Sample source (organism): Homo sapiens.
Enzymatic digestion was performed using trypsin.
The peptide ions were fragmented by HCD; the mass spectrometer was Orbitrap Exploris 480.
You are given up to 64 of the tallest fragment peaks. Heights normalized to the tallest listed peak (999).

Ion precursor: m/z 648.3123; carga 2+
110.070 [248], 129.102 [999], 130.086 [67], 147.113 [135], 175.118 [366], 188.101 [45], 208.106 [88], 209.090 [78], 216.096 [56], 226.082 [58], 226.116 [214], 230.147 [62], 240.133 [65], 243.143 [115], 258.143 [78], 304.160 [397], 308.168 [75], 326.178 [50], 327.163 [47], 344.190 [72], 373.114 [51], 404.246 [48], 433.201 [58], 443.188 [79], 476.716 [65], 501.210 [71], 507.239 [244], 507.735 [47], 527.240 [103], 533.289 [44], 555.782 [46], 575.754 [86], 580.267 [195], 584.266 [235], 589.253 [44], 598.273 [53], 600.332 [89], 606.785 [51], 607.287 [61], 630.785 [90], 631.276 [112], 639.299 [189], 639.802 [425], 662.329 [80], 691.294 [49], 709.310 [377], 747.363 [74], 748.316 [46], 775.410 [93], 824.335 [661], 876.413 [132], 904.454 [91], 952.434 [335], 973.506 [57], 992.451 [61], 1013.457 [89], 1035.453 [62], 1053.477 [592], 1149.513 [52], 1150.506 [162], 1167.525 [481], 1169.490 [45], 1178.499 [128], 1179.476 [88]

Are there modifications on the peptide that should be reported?
No, nothing to report.

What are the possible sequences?
KNTKDEFEER
Confidence: 0.99

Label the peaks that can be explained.
824.34 → y6
1053.48 → y8
1167.53 → y9
639.80 → p-17^2+
304.16 → y2
709.31 → y5
175.12 → y1
952.43 → y7
584.27 → y9^2+
226.12 → b2-17
580.27 → y4
639.30 → p-18^2+
1150.51 → y9-17
243.14 → b2
527.24 → y8^2+
575.75 → y9-17^2+
344.19 → b3
476.72 → y7^2+
1035.45 → y8-18
230.15 → int(TK)
992.45 → b8
433.20 → y3
216.10 → int(NT)
1149.51 → y9-18
326.18 → b3-18
691.29 → y5-18
327.16 → b3-17
188.10 → int(NT-28)

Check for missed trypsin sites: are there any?
2 skipped, after K1 and K4.

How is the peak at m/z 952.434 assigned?
m/z 952.434, ion y7, the last 7 residues (KDEFEER), charge 1+.

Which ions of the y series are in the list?
y1, y2, y3, y4, y5, y6, y7, y8 and y9.

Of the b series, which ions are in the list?
b2, b3 and b8.